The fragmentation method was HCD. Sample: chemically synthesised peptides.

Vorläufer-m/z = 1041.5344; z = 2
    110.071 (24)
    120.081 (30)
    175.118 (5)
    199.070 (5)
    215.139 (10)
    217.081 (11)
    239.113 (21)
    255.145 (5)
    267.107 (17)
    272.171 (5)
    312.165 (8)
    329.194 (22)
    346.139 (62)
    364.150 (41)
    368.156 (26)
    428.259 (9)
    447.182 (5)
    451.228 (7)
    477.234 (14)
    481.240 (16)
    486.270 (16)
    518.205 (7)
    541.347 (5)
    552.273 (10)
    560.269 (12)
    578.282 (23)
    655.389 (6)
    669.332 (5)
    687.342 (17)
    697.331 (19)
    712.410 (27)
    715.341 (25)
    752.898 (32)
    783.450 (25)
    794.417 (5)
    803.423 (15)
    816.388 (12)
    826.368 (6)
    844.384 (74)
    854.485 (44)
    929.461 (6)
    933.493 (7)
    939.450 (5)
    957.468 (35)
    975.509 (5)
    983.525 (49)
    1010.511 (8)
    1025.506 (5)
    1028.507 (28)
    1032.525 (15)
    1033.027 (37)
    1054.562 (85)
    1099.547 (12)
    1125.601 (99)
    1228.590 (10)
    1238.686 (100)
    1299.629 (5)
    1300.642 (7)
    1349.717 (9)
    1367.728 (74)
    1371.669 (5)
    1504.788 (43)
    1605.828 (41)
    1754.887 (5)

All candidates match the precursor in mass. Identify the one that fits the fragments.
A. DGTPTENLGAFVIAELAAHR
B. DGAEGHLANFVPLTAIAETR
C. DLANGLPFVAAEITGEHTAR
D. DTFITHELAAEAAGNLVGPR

Selected: D, DTFITHELAAEAAGNLVGPR. Count the b and y ions that match: 1 for A, 1 for B, 2 for C and 30 for D.

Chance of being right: 0.99
Peak assignments:
imm(H): 110.071
imm(F): 120.081
y1+: 175.118
b2-H2O+: 199.070
internal IT: 215.139
b2+: 217.081
internal TH: 239.113
y2-NH3+: 255.145
internal HE: 267.107
y2+: 272.171
y3-NH3+: 312.165
y3+: 329.194
b3-H2O+: 346.139
b3+: 364.150
internal THE: 368.156
y4+: 428.259
internal HELA: 451.228
b4+: 477.234
internal ITHE: 481.240
y5+: 541.347
b5-H2O+: 560.269
b5+: 578.282
y6+: 655.389
a6+: 687.342
b6-H2O+: 697.331
y7+: 712.410
b6+: 715.341
y15++: 752.898
y8+: 783.450
y16-H2O++: 794.417
y16++: 803.423
a7+: 816.388
b7-H2O+: 826.368
b7+: 844.384
y9+: 854.485
y18++: 933.493
b8-H2O+: 939.450
b8+: 957.468
y19-NH3++: 975.509
y10+: 983.525
b9+: 1028.507
prec-H2O++: 1032.525
prec-NH3++: 1033.027
y11+: 1054.562
b10+: 1099.547
y12+: 1125.601
b11+: 1228.590
y13+: 1238.686
b12+: 1299.629
b12+ 13C: 1300.642
y14-H2O+: 1349.717
y14+: 1367.728
y15+: 1504.788
y16+: 1605.828